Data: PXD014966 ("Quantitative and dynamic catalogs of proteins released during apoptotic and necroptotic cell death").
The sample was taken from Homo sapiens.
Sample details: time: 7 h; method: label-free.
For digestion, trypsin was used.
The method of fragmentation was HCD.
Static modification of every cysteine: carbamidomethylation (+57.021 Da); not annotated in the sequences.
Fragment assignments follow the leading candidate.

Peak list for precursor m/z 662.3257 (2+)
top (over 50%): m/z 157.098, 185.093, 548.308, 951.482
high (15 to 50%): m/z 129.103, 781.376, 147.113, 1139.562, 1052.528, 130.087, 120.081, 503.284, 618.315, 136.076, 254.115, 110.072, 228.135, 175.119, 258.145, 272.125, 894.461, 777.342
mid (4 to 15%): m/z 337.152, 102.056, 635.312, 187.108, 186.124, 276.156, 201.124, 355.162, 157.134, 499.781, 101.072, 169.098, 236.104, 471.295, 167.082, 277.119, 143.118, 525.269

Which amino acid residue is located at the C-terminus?
K (lysine).

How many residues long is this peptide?
Length: 12 residues.

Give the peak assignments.
- 102.056: imm E
- 129.103: y1-H2O+
- 130.087: y1-NH3+
- 136.076: imm Y
- 147.113: y1+
- 157.098: a2+
- 167.082: b2-H2O+
- 185.093: b2+
- 228.135: NL internal
- 254.115: b3-H2O+
- 258.145: y2-H2O+
- 272.125: b3+
- 276.156: y2+
- 355.162: b4-H2O+
- 503.284: y4+
- 525.269: b6-H2O+
- 618.315: y5+
- 781.376: y6+
- 894.461: y7+
- 951.482: y8+
- 1052.528: y9+
- 1139.562: y10+

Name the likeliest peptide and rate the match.
SPSTGLYDNLEK, confident